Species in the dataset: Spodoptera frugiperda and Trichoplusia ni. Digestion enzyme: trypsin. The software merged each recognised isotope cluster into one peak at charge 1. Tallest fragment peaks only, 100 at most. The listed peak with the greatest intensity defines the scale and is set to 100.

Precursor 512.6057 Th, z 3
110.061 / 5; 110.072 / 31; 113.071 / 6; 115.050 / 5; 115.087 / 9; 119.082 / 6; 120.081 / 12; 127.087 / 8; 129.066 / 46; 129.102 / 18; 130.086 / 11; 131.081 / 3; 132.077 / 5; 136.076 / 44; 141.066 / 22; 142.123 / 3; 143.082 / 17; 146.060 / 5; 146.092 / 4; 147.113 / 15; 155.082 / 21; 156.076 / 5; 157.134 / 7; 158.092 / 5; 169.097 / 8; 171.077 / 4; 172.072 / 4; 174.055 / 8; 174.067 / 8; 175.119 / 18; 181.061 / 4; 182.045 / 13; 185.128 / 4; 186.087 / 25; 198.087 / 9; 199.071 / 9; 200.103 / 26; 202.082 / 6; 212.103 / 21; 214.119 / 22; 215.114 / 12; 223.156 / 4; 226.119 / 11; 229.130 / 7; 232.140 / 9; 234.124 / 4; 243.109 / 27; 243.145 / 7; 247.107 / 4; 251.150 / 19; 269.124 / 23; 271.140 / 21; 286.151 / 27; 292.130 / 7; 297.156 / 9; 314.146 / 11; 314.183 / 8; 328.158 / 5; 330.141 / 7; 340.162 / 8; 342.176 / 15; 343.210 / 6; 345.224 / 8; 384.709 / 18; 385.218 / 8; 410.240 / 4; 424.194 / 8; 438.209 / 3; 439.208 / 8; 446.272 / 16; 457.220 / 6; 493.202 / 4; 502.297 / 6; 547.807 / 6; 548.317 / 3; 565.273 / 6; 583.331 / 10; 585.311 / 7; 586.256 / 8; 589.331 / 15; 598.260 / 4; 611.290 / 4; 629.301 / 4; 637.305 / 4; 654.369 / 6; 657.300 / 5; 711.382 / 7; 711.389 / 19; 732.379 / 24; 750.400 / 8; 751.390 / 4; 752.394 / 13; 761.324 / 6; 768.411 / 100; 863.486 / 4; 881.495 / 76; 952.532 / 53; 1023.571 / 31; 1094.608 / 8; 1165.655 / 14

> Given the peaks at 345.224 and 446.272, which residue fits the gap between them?
A difference of 101.048 is observed; it matches threonine (T), residue mass 101.048.

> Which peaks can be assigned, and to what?
imm. H (110.072), int GG (115.050), int AA-CO (115.087), b2 (129.066), int AA (143.082), int AL-CO (157.134), a3 (158.092), y1 (175.119), int AL (185.128), b3 (186.087), int AGA (200.103), int AAA (214.119), y2-NH3 (215.114), y2 (232.140), b4 (243.109), int AGAA (271.140), a5 (286.151), b5 (314.146), y3 (345.224), y8^2 (384.709), b7-H2O (424.194), y4 (446.272), y12^2 (547.807), y5 (583.331), b10-H2O (637.305), y6 (654.369), y7 (711.389), y8-NH3 (751.390), p^2 (768.411), y9-H2O (863.486), y9 (881.495), y10 (952.532), y11 (1023.571), y12 (1094.608)

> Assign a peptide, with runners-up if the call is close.
GAGGAGAAAALGGAHTLGR
Posterior probability: 0.99

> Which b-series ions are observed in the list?
b2, b3, b4 and b5.

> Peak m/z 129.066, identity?
What appears at m/z 129.066 is b2, namely the first 2 residues (GA), charge 1+.

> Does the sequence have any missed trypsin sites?
Missed cleavages: none.